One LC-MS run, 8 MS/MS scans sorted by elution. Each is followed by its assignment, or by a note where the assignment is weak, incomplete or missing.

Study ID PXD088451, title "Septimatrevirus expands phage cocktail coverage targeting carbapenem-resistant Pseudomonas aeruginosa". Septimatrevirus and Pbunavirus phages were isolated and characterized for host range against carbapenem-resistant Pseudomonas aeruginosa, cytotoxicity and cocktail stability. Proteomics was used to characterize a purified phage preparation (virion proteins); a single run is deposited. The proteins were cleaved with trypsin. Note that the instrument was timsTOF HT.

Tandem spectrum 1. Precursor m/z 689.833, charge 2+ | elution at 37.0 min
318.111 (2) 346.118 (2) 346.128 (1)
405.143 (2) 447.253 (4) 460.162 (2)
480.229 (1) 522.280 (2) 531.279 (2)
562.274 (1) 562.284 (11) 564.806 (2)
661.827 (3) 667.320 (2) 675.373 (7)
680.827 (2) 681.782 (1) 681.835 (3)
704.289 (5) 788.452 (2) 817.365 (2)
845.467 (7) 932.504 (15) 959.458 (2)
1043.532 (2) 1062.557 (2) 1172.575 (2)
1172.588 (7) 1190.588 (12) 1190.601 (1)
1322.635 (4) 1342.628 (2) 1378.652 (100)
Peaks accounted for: precursor (1378.652), y(8) (932.504), y(10) (1190.588), y(4) (562.284), y(5) (675.373), y(7) (845.467), b(7) (704.289), y(3) (447.253), b(3) (318.111), y(9)-H2O^2 (522.280), y(9)^2 (531.279), y(6) (788.452), y(9)-H2O (1043.532), b(8) (817.365), y(10)-H2O (1172.575), precursor-H2O^2 (680.827)
Candidate peptides:
1. GMEESGLIDK(cam)DK (moderate)
2. GMEESGLIDKD(cam)K (very weak)
3. GMEESGLIDKDK(cam) (very weak)
Positional isomers that this scan does not fully resolve.
Observed mass: 1377.651 Da

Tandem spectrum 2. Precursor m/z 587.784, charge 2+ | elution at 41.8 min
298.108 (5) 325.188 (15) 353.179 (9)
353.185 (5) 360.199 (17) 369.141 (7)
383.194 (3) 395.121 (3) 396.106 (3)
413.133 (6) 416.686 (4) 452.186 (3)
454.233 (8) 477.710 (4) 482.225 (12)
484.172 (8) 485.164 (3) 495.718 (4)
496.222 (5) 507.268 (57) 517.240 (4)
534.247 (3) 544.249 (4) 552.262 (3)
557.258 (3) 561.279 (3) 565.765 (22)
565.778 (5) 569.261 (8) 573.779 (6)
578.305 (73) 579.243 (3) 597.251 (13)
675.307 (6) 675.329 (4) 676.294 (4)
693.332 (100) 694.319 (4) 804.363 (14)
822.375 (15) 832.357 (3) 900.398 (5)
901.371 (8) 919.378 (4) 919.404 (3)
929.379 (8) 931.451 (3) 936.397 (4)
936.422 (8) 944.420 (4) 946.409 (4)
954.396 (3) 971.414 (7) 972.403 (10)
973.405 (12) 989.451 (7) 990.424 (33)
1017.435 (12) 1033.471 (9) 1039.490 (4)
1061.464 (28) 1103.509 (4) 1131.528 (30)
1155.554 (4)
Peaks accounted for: y(6) (693.332), y(5) (578.305), y(4) (507.268), y(9) (990.424), y(3) (360.199), a(4) (325.188), y(7) (822.375), y(7)-H2O (804.363), b(6) (597.251), b(5) (482.225), y(9)-NH3 (973.405), a(5) (454.233), int AN(-nh3)ED (413.133), b(4) (353.185), y(9)^2 iso1 (496.222), y(9)^2 (495.718), y(10) (1103.509), b(6)-H2O (579.243), y(5)-NH3 (561.279), y(10)^2 (552.262)
Candidate peptides:
1. AIAN(-nh3)EDAFNAR (moderate)
Observed mass: 1173.553 Da

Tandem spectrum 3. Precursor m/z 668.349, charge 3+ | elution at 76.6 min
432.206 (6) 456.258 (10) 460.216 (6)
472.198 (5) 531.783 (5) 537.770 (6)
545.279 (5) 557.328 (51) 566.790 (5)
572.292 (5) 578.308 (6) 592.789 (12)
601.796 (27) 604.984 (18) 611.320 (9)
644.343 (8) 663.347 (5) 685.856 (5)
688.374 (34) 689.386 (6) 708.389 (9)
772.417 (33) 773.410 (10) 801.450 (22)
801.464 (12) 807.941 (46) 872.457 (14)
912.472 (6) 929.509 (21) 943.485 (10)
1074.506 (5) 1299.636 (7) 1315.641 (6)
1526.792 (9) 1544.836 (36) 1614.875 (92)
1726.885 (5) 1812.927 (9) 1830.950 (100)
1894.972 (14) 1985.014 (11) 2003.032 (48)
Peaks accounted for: y(17) (1830.950), y(15) (1614.875), y(5) (557.328), precursor (2003.032), y(15)^2 (807.941), y(6) (688.374), y(14)^2 (772.417), b(12)^2 (601.796), y(7) (801.450), y(8) (929.509), y(16)^2 (872.457), b(12)-H2O^2 (592.789), b(10) (943.485), y(8)-H2O^2 (456.258), y(17)-H2O (1812.927), y(12)^2 (708.389), y(14)-NH3 (1526.792), y(8)-NH3 (912.472), y(10)-H2O^2 (578.308), b(11)^2 (537.770), y(16)-NH3 (1726.885), b(11) (1074.506)
Candidate peptides:
1. ATSEAGAK(cam)GLMQLMPEIAK (moderate)
Observed mass: 2002.025 Da

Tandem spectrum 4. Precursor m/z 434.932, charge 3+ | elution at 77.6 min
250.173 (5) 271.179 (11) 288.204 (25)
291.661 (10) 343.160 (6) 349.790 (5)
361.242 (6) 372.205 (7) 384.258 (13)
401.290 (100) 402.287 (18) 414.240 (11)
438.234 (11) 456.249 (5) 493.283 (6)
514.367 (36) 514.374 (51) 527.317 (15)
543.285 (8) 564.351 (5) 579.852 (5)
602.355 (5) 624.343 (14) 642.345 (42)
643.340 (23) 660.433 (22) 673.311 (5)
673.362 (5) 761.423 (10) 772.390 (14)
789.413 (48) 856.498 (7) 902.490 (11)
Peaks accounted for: y(3) (401.290), y(4) (514.374), b(6) (789.413), b(5) (642.345), y(2) (288.204), b(4) (527.317), b(5)-H2O (624.343), b(6)-NH3 (772.390), y(3)-NH3 (384.258), b(3) (414.240), y(2)-NH3 (271.179), b(7) (902.490), a(6) (761.423), y(9)^2 (602.355)
Candidate peptides:
1. VK(cam)ELDFLILR (weak)
2. (cam)-VKELDFLILR (very weak)
3. VKE(cam)LDFLILR (very weak)
Positional isomers that this scan does not fully resolve.
Observed mass: 1301.774 Da

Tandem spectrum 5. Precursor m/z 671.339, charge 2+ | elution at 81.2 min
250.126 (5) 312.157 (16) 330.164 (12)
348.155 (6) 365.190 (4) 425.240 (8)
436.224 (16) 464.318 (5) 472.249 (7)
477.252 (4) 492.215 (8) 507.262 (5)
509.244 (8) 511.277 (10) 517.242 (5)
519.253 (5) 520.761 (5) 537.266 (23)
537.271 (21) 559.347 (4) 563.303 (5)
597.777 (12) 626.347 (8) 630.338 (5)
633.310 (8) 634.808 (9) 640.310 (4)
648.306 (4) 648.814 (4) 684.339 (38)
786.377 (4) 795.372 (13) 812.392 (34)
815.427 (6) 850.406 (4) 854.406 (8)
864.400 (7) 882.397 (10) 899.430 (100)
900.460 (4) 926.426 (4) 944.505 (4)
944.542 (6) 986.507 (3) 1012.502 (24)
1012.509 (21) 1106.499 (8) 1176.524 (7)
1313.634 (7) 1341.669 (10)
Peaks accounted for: y(7) (899.430), y(5) (684.339), y(6) (812.392), y(4) (537.266), y(8) (1012.509), b(3)-H2O (312.157), y(3) (436.224), y(6)-NH3 (795.372), b(3) (330.164), precursor (1341.669), y(7)-NH3 (882.397), b(4)-H2O (425.240), y(2)-NH3 (348.155), y(4)-H2O (519.253), y(9)^2 (563.303)
Candidate peptides:
1. ESLLSQFTAW(diox)K (strong)
Observed mass: 1340.663 Da

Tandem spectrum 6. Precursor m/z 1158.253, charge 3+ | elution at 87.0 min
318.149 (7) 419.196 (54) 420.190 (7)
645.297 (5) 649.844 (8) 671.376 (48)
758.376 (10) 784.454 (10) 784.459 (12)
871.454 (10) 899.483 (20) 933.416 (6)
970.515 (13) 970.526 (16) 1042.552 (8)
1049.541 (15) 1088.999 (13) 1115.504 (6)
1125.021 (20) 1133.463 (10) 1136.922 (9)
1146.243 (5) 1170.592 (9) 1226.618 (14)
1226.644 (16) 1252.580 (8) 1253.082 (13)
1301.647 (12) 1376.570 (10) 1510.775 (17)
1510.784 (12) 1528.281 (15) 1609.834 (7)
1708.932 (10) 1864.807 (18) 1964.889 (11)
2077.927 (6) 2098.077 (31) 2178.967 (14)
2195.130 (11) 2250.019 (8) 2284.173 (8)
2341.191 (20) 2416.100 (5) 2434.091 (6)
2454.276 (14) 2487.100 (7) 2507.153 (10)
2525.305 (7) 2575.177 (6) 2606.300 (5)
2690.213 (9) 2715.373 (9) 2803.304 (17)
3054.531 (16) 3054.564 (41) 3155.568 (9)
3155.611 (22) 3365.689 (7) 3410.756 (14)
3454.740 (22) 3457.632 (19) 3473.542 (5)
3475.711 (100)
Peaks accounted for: b(3) (419.196), y(29) (3054.564), y(30) (3155.611), y(25)^2 (1301.647), b(20) (2195.130), b(6) (758.376), b(7) (871.454), precursor-CH4SO^3 (1136.922), y(26) (2715.373), b(2) (318.149), b(5) (645.297)
Candidate peptides:
1. (cam)-M(ox)ITPELIPSPFAAQGDKDPIPQTSSTGFANLR (weak)
Observed mass: 3471.737 Da

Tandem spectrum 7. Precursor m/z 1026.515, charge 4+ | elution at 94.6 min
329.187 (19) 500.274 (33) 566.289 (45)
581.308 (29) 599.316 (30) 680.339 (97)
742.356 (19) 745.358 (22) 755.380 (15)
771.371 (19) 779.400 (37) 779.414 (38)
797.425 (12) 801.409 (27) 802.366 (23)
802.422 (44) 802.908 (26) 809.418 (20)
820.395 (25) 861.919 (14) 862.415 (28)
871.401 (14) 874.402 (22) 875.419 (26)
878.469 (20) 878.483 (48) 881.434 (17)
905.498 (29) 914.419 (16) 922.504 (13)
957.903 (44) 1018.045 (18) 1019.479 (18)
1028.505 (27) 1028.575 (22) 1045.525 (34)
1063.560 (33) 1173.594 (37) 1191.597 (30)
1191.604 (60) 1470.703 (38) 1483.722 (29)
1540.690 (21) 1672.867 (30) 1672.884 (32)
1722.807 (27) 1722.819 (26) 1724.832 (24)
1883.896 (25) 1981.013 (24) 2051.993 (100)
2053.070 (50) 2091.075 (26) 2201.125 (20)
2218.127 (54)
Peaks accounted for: b(18)-H2O (2051.993), y(6) (680.339), y(11) (1191.604), y(22) (2218.127), y(5) (566.289), y(7) (779.400), y(23)^2 (1173.594), y(21)^2 (1045.525), y(10) (1063.560), b(5) (599.316), y(16) (1672.867), b(5)-H2O (581.308), y(15)^2 (801.409), y(22)-NH3 (2201.125), y(8) (878.469)
Candidate peptides:
1. WTTPIM(ox)YDGYVNVTVQQGSSSVAPEAIQNAVVNYAQGK at M+1 (moderate)
2. WTTPIM(ox)YDGYVN(deam)VTVQQGSSSVAPEAIQNAVVNYAQGK (very weak)
The extra dalton could be deamidation or an isotope peak.
Observed mass: 4102.031 Da (M+1 peak)

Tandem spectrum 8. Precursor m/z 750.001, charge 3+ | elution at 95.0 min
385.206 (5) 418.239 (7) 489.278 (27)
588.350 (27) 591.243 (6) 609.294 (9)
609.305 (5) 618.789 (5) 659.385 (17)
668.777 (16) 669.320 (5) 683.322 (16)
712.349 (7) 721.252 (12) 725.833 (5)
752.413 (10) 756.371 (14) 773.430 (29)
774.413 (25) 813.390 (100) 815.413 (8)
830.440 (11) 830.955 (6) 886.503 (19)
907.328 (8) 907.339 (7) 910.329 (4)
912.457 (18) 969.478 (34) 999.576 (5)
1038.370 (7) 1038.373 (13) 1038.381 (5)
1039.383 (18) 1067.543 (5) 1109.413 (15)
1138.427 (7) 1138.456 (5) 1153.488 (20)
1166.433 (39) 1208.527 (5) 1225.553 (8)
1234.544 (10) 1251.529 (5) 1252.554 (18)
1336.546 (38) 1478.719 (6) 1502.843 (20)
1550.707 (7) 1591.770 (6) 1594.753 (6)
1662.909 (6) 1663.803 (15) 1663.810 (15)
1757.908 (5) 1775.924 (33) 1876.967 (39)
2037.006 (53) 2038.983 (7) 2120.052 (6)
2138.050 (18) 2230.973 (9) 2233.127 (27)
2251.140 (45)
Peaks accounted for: y(8) (813.390), b(11) (1166.433), b(13) (1336.546), y(10) (969.478), y(9) (912.457), b(13)^2 (668.777), b(10) (1109.413), y(7) (756.371), b(9) (1038.373), b(7) (721.252), y(6) (609.294), b(8) (907.328)
Candidate peptides:
1. DN(-nh3)GHQGEWMAGLGVGFNFGGSK (very weak)
2. DNGHQ(-nh3)GEWMAGLGVGFNFGGSK (very weak)
Positional isomers that this scan does not fully resolve.
Observed mass: 2246.981 Da